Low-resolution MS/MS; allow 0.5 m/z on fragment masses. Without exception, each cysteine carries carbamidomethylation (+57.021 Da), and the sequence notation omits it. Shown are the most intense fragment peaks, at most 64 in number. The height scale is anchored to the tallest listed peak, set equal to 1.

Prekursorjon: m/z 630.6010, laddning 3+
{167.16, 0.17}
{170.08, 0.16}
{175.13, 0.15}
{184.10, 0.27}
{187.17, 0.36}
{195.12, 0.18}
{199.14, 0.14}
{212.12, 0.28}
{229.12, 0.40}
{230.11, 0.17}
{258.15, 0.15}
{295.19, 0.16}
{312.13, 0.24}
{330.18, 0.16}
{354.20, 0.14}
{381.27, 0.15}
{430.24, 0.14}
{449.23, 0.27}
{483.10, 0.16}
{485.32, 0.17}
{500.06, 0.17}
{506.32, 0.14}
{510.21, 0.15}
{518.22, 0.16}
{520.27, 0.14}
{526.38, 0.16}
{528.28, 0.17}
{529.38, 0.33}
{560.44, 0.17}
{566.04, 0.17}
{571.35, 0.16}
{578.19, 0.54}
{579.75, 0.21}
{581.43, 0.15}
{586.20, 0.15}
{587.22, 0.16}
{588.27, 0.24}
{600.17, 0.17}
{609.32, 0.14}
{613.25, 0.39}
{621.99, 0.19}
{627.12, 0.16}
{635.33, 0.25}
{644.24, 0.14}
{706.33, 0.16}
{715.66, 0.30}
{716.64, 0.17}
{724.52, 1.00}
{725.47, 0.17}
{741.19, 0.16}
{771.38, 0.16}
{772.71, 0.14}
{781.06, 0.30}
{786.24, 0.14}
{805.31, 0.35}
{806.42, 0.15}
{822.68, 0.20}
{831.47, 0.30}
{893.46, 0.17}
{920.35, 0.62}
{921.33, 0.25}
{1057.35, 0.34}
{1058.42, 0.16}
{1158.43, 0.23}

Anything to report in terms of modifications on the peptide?
No, none.

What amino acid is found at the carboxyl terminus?
The residue is arginine (R).

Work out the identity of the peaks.
y1 at 175.13; b2 at 229.12; b3-H2O at 312.13; b3 at 330.18; y3 at 449.23; y8++ at 529.38; y4 at 578.19; y9++ at 579.75; b5-NH3 at 586.20; b10++ at 600.17; y10++ at 644.24; y11++ at 724.52; y12++ at 781.06; y6 at 805.31; y6 iso1 at 806.42; y13++ at 831.47; y7 at 920.35; y7 iso1 at 921.33; y8 at 1057.35; y8 iso1 at 1058.42; y9 at 1158.43

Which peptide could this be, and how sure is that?
NNTICETHDNIECNR - 99%